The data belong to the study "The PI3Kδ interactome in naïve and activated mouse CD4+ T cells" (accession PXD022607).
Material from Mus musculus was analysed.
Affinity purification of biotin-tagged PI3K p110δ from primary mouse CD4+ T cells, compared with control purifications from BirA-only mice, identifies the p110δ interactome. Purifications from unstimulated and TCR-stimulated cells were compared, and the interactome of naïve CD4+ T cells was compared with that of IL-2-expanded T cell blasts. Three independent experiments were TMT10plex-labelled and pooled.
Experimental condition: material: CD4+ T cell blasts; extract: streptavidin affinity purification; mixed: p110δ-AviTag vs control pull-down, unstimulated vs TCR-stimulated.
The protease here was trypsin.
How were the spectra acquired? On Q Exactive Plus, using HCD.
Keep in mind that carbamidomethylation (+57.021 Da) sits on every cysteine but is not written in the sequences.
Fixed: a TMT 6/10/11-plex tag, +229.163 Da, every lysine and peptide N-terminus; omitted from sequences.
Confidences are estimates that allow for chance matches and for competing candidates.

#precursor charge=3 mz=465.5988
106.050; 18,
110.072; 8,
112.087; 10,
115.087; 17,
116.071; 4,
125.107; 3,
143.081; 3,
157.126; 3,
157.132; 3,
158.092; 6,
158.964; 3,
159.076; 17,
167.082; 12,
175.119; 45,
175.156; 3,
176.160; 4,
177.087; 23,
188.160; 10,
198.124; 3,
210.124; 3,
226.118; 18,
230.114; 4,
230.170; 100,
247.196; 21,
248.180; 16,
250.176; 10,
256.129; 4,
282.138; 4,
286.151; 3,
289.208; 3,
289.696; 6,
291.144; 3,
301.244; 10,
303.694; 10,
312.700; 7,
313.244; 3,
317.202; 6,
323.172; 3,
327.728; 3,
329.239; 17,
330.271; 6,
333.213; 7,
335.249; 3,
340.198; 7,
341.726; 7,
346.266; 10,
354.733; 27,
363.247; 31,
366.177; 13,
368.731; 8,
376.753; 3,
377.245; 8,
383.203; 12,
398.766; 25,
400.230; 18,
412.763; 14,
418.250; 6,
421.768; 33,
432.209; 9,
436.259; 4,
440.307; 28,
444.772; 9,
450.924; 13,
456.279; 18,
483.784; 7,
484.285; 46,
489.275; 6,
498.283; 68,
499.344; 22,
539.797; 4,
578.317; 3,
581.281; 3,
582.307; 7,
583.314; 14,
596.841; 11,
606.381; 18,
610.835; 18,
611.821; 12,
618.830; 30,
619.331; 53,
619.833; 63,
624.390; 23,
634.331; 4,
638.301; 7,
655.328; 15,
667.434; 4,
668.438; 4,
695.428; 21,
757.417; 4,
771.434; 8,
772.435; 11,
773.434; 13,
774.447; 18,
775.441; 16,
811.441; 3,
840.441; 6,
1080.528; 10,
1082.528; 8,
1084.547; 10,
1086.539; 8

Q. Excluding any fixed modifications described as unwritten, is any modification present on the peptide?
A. Yes. Modification list: dioxidation on M3.

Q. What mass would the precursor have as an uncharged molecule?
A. It comes to 1393.775 Da, via (m/z − 1.00728) × 3.

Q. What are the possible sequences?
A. STM(diox)GKPQR
Certainty: 90%

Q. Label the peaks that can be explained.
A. immonium R-NH3 at 112.087 | y1-NH3 at 158.092 | y1 at 175.119 | whole tag at 230.170 | y2-NH3 at 286.151 | a1 at 289.208 | b1 at 317.202 | y3-NH3 at 383.203 | y3 at 400.230 | b2 at 418.250 | y6++ at 489.275 | b5++ at 498.283 | y7++ at 539.797 | b3 at 581.281 | b7++ at 610.835 | b4 at 638.301

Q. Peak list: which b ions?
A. b1, b2, b3, b4, b5 and b7.

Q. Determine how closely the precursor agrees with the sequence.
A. The mass error is -0.5 ppm, as the calculated m/z is 465.5991.

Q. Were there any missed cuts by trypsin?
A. No missed cleavages.